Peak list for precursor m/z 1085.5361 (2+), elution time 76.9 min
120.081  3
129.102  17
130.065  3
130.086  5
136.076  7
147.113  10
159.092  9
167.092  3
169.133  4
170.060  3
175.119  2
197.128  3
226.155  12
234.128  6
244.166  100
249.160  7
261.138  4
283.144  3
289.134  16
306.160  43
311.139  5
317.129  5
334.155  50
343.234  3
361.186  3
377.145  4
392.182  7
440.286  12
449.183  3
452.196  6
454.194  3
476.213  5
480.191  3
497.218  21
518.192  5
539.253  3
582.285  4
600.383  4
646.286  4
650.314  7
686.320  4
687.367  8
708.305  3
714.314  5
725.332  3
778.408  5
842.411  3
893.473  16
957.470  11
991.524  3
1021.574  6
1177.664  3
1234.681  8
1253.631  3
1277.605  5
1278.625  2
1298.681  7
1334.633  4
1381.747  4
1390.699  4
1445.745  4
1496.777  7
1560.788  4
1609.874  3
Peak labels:
- 147.113: y_1
- 244.166: y_2
- 343.234: y_3
- 440.286: y_4
- 957.470: y_9
- 1298.681: y_13
- 1445.745: y_14
- 334.155: b_2
- 497.218: b_3
- 725.332: b_5
- 129.102: y_1-H2O
- 130.086: y_1-NH3
- 226.155: y_2-H2O
- 842.411: y_8-H2O
- 893.473: y_9-CH4SO
- 1021.574: y_10-CH4SO
- 1177.664: y_12-CH4SO
- 1234.681: y_13-CH4SO
- 1381.747: y_14-CH4SO
- 1496.777: y_15-CH4SO
- 306.160: a_2
- 169.133: internal PV-CO
- 197.128: internal PV
- 283.144: internal FY-CO
- 311.139: internal FY
- 361.186: internal FGGV
- 377.145: internal DFGG
- 392.182: internal YID
- 518.192: internal PM[+15.9949]GSE
- 539.253: internal FYID
- 120.081: immonium F
- 136.076: immonium Y
- 159.092: immonium W
ID: WFYIDFGGVKPM[+15.9949]GSEPVPK - secure
Mods: oxidation on M12 | Monoisotopic mass: 2169.0605 Da | Mass error: -1.3 ppm | Protein match: Electrogenic aspartate/glutamate antiporter SLC25A13, mitochondrial (SLC25A13, Q9UJS0) | Position in protein: 606-624 | Protein's organism: Homo sapiens | Neutral mass: 2169.058 Da | Order not fixed by the main ion series: W1-F2, I4-D5, G7-K10, P11-E15

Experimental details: The origin of the sample is Homo sapiens. Conditions of this sample: clinical group: histologically normal; time: adult; material: liver; extract: SDS-PAGE gel protein fractionation; method: gel fractionation, LTQ Orbitrap Elite; fraction: 08. Digestion enzyme: trypsin. The technique used to fragment the peptides was HCD.